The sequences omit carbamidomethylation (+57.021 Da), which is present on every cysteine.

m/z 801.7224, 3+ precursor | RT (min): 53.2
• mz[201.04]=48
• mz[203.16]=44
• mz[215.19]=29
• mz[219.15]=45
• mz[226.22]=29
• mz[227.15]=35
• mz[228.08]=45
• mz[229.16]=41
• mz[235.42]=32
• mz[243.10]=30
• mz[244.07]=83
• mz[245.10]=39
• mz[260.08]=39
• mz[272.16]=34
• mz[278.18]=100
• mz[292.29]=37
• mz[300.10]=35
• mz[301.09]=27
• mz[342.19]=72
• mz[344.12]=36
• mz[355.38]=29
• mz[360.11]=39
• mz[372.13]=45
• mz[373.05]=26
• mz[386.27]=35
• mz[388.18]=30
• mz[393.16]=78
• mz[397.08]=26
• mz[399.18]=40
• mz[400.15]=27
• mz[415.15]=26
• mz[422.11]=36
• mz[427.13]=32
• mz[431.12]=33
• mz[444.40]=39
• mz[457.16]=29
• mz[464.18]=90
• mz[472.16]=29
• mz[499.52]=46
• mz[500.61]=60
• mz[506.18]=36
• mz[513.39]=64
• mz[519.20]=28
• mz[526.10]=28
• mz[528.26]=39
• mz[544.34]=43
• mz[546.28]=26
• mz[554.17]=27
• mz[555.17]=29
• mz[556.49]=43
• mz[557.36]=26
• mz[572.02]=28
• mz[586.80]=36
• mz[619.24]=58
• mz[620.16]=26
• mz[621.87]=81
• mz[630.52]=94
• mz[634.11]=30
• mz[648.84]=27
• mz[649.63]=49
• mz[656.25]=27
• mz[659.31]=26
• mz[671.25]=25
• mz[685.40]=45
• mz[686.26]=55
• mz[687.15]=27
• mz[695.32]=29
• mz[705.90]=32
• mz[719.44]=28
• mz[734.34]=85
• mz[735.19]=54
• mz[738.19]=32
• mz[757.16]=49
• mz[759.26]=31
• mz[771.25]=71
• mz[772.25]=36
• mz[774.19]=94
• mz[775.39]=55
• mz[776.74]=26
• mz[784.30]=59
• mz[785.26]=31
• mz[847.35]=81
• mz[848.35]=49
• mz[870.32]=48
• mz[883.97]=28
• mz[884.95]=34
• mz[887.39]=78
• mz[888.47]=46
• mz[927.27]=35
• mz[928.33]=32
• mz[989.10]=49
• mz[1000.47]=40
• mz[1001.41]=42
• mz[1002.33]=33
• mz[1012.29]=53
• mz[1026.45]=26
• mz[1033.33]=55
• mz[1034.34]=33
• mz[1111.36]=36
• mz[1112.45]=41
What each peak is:
278.18  y2
393.16  y3
506.18  y4
619.24  y5
734.34  y6
847.35  y7
1033.33  y8
219.15  b2
519.20  b4
634.11  b5
771.25  b6
386.27  b6^2
870.32  b7
927.27  b8
464.18  b8^2
1026.45  b9
621.87  b11^2
686.26  b12^2
671.25  b17^3
555.17  b10-H2O^2
883.97  b15-H2O^2
260.08  y2-H2O or b4^2
620.16  y5 isotope
772.25  b6 isotope
848.35  y7 isotope
1034.34  y8 isotope
Suggested sequence: AFYHDHVGVTDQWIDLIDMK
P(correct): 99%
Elemental formula: C110H159N27O32S
Monoisotopic mass: 2402.1365 Da
Mass error: +3.7 ppm
Matched intensity: 31%
Bonds covered: 15 of 19
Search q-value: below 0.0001
Neutral mass: 2402.145 Da
Residues whose order the peaks leave open: A1-F2, Y3-H4, T10-D11, M19-K20

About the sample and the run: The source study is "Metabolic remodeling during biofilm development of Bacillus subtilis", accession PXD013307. Material from Bacillus subtilis subsp. subtilis NCIB 3610 = ATCC 6051 = DSM 10 was analysed. Experimental condition: strain: NCIB 3610; material: pellicle biofilm cells; time: 28 h. Protease used: trypsin. Fragmented using HCD. Expect fragment mass errors of up to 0.5 m/z.